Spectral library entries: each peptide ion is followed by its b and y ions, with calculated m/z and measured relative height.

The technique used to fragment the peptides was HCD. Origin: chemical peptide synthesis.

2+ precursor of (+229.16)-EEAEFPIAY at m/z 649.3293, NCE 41
182.081	16	y1
253.118	5	y2
359.213	5	b1
463.255	1	y4
488.255	13	b2
559.292	20	b3
688.335	100	b4
835.404	71	b5
932.456	4	b6
1045.540	1	b7

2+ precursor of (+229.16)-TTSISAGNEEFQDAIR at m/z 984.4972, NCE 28
175.119	38	y1
331.218	33	b1
359.240	100	y3
432.266	17	b2
474.267	8	y4
519.298	32	b3
632.382	59	b4
719.414	32	b5
749.394	23	y6
790.451	19	b6
847.472	8	b7
878.437	17	y7
961.515	13	b8
1007.479	8	y8
1090.558	15	b9
1121.522	7	y9
1178.544	27	y10
1219.600	16	b10
1249.581	22	y11
1336.613	45	y12
1366.669	11	b11
1449.697	9	y13
1494.727	8	b12
1536.729	14	y14
1609.754	27	b13
1637.777	15	y15

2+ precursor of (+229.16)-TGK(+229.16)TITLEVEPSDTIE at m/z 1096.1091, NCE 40
148.060	3	y1
261.145	7	y2
331.218	7	b1
388.239	3	b2
651.905	100	b8(2+)
661.304	3	y6
701.440	19	b9(2+)
745.497	11	b3
765.961	13	b10(2+)
846.545	11	b4
915.517	2	b13(2+)
959.629	9	b5
1060.677	10	b6
1173.761	7	b7
1302.803	14	b8
1401.872	3	b9
1530.914	1	b10